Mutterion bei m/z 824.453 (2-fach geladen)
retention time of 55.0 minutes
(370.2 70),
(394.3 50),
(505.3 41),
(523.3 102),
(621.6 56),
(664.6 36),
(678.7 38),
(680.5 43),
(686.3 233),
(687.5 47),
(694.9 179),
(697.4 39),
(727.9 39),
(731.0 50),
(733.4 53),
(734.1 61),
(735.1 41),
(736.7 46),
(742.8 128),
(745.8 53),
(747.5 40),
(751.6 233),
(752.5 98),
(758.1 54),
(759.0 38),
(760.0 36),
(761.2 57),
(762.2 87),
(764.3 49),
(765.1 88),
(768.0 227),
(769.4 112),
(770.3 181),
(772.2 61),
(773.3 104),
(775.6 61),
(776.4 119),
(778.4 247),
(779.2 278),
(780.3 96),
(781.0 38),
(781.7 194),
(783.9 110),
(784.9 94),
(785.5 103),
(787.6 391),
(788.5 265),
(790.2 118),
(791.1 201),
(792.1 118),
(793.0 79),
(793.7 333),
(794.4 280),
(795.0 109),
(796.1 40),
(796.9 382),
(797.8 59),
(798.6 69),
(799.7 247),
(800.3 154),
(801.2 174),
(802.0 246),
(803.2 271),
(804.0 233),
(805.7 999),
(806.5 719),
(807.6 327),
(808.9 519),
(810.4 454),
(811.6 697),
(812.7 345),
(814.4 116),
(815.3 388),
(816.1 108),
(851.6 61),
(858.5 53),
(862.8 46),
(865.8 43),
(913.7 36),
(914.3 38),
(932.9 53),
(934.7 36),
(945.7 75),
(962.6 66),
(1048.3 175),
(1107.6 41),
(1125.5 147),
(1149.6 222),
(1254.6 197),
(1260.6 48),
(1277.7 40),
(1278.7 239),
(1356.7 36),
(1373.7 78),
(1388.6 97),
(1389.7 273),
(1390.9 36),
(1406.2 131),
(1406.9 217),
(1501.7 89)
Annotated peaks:
394.3,y3 +LQK(+6)
523.3,y4 +E
686.3,y5 +Y
799.7,y6 +L
768.0,y12^2+
962.6,b8
1125.5,b9 +Y
1254.6,b10 +E
1107.6,b9-H2O
815.3,prec-H2O^2+
Peptide: IK(+6)QETNELYELQK(+6)
Chance of being right: 0.30
Other candidates: something unlisted (confidence 0.70)
Observed mass: 1646.891 Da

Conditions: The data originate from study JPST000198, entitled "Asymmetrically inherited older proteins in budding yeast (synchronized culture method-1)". In terms of species, the sample is from Saccharomyces cerevisiae. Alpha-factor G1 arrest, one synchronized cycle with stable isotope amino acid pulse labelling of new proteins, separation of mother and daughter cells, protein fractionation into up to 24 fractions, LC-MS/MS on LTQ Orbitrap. Conditions of this sample: material: daughter cells; treatment: alpha-factor synchronization; time: one cell cycle after G1 release; fraction: fraction 6. Protease for the digest: trypsin. Acquired on LTQ Orbitrap. The fragment scans are low resolution (about ±0.5 m/z).